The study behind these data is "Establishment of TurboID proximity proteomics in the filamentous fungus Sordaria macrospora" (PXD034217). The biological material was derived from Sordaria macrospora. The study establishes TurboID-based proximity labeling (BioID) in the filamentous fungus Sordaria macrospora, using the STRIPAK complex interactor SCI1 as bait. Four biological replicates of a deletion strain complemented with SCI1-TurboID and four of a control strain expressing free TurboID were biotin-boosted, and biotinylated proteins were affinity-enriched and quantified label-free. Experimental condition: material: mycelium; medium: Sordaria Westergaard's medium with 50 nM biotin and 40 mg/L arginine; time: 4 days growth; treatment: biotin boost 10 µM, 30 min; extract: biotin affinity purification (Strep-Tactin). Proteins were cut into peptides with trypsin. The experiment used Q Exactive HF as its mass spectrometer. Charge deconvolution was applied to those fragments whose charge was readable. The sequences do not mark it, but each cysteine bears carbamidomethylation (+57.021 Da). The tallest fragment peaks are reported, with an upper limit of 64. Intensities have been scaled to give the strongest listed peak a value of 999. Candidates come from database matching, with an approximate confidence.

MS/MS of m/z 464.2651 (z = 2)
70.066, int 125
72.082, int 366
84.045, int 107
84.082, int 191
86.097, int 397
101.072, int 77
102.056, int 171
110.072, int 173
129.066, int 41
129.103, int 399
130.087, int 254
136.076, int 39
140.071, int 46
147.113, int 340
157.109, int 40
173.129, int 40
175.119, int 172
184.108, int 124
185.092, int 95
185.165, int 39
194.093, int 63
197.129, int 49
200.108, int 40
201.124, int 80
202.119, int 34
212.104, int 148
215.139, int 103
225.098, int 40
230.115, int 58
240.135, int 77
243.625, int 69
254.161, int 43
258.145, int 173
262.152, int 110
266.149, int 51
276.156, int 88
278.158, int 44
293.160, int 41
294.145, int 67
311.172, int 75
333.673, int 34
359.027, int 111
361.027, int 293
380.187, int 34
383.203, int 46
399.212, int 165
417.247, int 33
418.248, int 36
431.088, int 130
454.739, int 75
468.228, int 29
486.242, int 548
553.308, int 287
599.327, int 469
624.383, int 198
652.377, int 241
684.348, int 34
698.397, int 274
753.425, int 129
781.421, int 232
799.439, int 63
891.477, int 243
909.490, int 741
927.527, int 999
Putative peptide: RPEIGVEK
P(correct): 0.99
Competing matches: none
Molecular formula: C40H70N12O13
Monoisotopic mass: 926.5185 Da
Explained intensity: 48%
Cleavages seen: 5 of 7
Source protein: Elongation factor Tu (SMACR_02588, A0A8S8ZRP3)
Position in protein: 271-278
Organism: Sordaria macrospora
Neutral mass: 926.516 Da
Labelled peaks:
m/z 927.53: parent
m/z 129.10: y1-18
m/z 86.10: L/I immonium
m/z 72.08: V immonium
m/z 147.11: y1
m/z 553.31: b5
m/z 130.09: y1-17
m/z 652.38: b6
m/z 781.42: b7
m/z 624.38: a6
m/z 84.08: K-17 immonium
m/z 258.15: y2-18
m/z 102.06: E immonium
m/z 753.43: a7
m/z 70.07: P immonium
m/z 84.05: E-18 immonium
m/z 276.16: y2
m/z 240.14: b4-17(2+)
m/z 383.20: b3
m/z 254.16: b2